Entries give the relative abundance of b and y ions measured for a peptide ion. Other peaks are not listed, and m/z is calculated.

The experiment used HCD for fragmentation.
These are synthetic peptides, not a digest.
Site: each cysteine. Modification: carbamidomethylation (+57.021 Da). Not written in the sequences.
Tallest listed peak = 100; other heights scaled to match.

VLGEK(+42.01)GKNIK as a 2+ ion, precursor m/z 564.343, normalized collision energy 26
147.113|19 = y1
213.160|27 = b2
260.197|6 = y2
270.181|3 = b3
365.235|6 = y6(2+)
374.240|7 = y3
399.224|3 = b4
429.756|2 = y7(2+)
434.748|2 = b8(2+)
458.267|93 = y8(2+)
491.290|2 = b9(2+)
514.809|78 = y9(2+)
559.356|14 = y5
729.462|15 = y6
754.446|3 = b7
868.489|9 = b8
915.526|100 = y8
981.573|16 = b9
1028.610|7 = y9

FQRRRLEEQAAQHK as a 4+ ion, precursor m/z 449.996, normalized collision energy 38
142.589|1 = y2(2+)
147.113|63 = y1
242.137|4 = y4(2+)
248.817|10 = b5(3+)
271.140|3 = y7(3+)
276.134|7 = b2
277.656|2 = y5(2+)
284.172|53 = y2
286.512|2 = b6(3+)
294.672|2 = b4(2+)
329.526|40 = b7(3+)
372.540|60 = b8(3+)
372.722|10 = b5(2+)
403.883|2 = y10(3+)
412.230|14 = y3
415.227|100 = b9(3+)
429.264|6 = b6(2+)
432.235|7 = b3
438.906|56 = b10(3+)
462.585|36 = b11(3+)
483.267|27 = y4
493.786|23 = b7(2+)
505.271|20 = b12(3+)
550.957|4 = b13(3+)
554.305|18 = y5
558.307|93 = b8(2+)
588.336|8 = b4
605.320|17 = y10(2+)
622.336|52 = b9(2+)
657.855|62 = b10(2+)
682.363|2 = y6
693.373|78 = b11(2+)
757.403|34 = b12(2+)
825.451|25 = y13(2+)

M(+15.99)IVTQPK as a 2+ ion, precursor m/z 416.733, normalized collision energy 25
147.113|7 = y1
244.166|53 = y2
261.127|35 = b2
286.674|5 = y5(2+)
360.195|20 = b3
372.224|8 = y3
461.243|2 = b4
473.272|40 = y4
572.340|100 = y5
589.301|3 = b5
685.424|11 = y6

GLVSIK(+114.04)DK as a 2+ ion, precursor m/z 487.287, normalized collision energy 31
147.113|2 = y1
171.113|29 = b2
262.140|5 = y2
270.181|7 = b3
309.184|1 = y4(2+)
357.213|3 = b4
402.235|4 = y6(2+)
504.278|32 = y3
617.362|24 = y4
704.394|100 = y5
803.462|42 = y6

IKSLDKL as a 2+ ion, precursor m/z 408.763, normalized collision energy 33
132.102|38 = y1
242.186|19 = b2
260.197|47 = y2
329.218|9 = b3
343.216|3 = b6(2+)
352.221|35 = y6(2+)
375.224|41 = y3
488.308|22 = y4
557.329|23 = b5
575.340|100 = y5
685.424|10 = b6
703.435|61 = y6

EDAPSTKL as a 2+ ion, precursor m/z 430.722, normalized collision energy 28
132.102|6 = y1
245.077|20 = b2
260.197|14 = y2
273.168|100 = y5(2+)
308.687|8 = y6(2+)
316.114|3 = b3
361.245|11 = y3
448.277|30 = y4
545.329|71 = y5
616.366|18 = y6
731.393|6 = y7

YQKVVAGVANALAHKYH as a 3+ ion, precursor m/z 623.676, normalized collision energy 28
156.077|78 = y1
292.129|79 = b2
292.651|8 = y4(2+)
319.140|21 = y2
328.169|7 = y5(2+)
373.713|2 = b7(2+)
384.711|9 = y6(2+)
420.224|17 = b3
423.248|7 = b8(2+)
447.235|19 = y3
458.766|5 = b9(2+)
477.251|14 = y8(2+)
512.770|16 = y9(2+)
515.788|13 = b10(2+)
519.293|36 = b4
551.306|12 = b11(2+)
562.304|4 = y10(2+)
584.294|25 = y4
590.815|25 = y11(2+)
607.848|5 = b12(2+)
626.333|53 = y12(2+)
655.331|41 = y5
675.867|78 = y13(2+)
689.398|7 = b6
725.402|60 = y14(2+)
746.420|10 = b7
768.415|25 = y6
775.944|5 = b15(2+)
789.449|100 = y15(2+)
839.452|12 = y7
845.488|11 = b8
853.478|2 = y16(2+)
857.475|9 = b16(2+)
916.525|8 = b9
953.495|16 = y8
1024.532|15 = y9
1101.605|4 = b11
1180.622|6 = y11
1251.659|6 = y12
1422.785|1 = b14

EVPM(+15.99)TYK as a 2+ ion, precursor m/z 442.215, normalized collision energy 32
147.113|13 = y1
229.118|8 = b2
310.176|7 = y2
328.160|100 = y5(2+)
377.694|3 = y6(2+)
411.224|20 = y3
558.259|14 = y4
655.312|90 = y5

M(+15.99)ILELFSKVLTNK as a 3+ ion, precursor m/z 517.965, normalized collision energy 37
147.113|45 = y1
261.127|32 = b2
261.156|58 = y2
351.729|11 = y6(2+)
362.203|76 = y3
374.211|26 = b3
395.245|13 = y7(2+)
468.779|37 = y8(2+)
475.287|100 = y4
503.253|13 = b4
525.321|35 = y9(2+)
574.356|92 = y5
589.843|21 = y10(2+)
616.337|3 = b5
646.385|33 = y11(2+)
702.451|33 = y6
789.483|91 = y7
936.551|59 = y8
1049.635|26 = y9
1178.678|8 = y10
1190.685|2 = b10